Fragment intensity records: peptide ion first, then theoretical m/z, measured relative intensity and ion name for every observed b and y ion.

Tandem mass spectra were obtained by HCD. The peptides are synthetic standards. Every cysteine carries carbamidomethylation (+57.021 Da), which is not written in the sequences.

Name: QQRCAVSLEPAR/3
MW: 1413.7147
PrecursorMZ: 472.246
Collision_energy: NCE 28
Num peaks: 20
172.108 30 y3²⁺
175.119 110 y1
246.156 20 y2
287.132 20 b4²⁺
322.650 210 b5²⁺
343.209 669 y3
372.185 80 b6²⁺
413.226 30 b3
415.701 70 b7²⁺
472.243 749 b8²⁺
573.256 10 b4
579.806 70 y10²⁺
585.336 280 y5
643.835 60 y11²⁺
644.293 260 b5
672.367 999 y6
743.362 110 b6
771.436 90 y7
830.394 110 b7
943.478 20 b8

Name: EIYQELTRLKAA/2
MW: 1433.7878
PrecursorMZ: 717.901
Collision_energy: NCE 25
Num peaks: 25
161.092 50 y2
243.134 280 b2
289.187 200 y3
402.271 80 y4
406.197 80 b3
515.306 90 y9²⁺
517.269 150 b8²⁺
534.256 70 b4
558.372 110 y5
573.811 20 b9²⁺
596.838 729 y10²⁺
637.859 290 b10²⁺
653.380 70 y11²⁺
659.420 180 y6
663.298 120 b5
673.377 999 b11²⁺
772.504 180 y7
776.383 50 b6
877.430 20 b7
901.547 200 y8
1029.605 160 y9
1033.531 120 b8
1146.615 300 b9
1192.668 140 y10
1274.710 20 b10

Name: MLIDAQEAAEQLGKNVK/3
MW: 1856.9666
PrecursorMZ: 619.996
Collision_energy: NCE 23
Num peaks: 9
245.132 250 b2
358.216 30 b3
473.243 10 b4
593.825 20 y11²⁺
657.854 40 y12²⁺
693.373 80 y13²⁺
750.886 400 y14²⁺
807.428 999 y15²⁺
863.970 200 y16²⁺

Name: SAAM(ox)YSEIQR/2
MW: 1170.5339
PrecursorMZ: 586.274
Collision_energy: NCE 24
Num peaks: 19
159.076 220 b2
175.119 110 y1
230.114 320 b3
303.178 150 y2
377.149 370 b4
416.262 130 y3
471.721 310 y7²⁺
507.240 889 y8²⁺
540.212 140 b5
542.758 110 y9²⁺
545.304 170 y4
627.244 40 b6
632.336 659 y5
756.287 30 b7
795.400 999 y6
869.371 40 b8
942.435 310 y7
997.430 20 b9
1013.472 220 y8

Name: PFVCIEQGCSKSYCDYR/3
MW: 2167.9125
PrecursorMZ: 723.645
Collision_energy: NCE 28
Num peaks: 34
175.119 60 y1
245.128 769 b2
338.182 779 y2
344.197 210 b3
453.209 30 y3
496.219 20 y7²⁺
504.228 120 b4
539.735 20 y8²⁺
613.240 70 y4
617.312 60 b5
619.750 40 y9²⁺
648.261 80 y10²⁺
697.316 10 b12²⁺
712.290 120 y11²⁺
746.354 60 b6
776.303 100 y5
776.811 310 y12²⁺
833.353 330 y13²⁺
858.863 10 b14²⁺
863.335 280 y6
874.413 30 b7
913.369 969 y14²⁺
916.376 170 b15²⁺
931.434 20 b8
962.903 999 y15²⁺
991.430 70 y7
1036.437 460 y16²⁺
1078.462 90 y8
1178.497 10 b10
1238.493 30 y9
1295.514 140 y10
1423.573 70 y11
1552.615 70 y12
1665.700 10 y13

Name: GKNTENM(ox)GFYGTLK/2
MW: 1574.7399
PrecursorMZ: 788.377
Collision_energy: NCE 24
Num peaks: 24
147.113 400 y1
186.124 639 b2
260.197 300 y2
300.167 350 b3
401.214 120 b4
418.266 470 y4
530.257 470 b5
581.329 470 y5
644.300 120 b6
658.782 120 b12²⁺
695.819 549 y12²⁺
715.324 120 b13²⁺
759.867 120 y13²⁺
785.419 609 y7
791.335 110 b7
932.455 200 y8
995.425 290 b9
1046.498 999 y9
1158.488 190 b10
1175.540 500 y10
1276.588 430 y11
1316.558 310 b12
1390.631 579 y12
1429.642 150 b13

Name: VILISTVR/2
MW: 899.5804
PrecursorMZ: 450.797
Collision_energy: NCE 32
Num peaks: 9
175.119 170 y1
213.160 250 b2
274.187 10 y2
326.244 50 b3
375.235 30 y3
462.267 320 y4
575.351 350 y5
688.435 999 y6
801.519 60 y7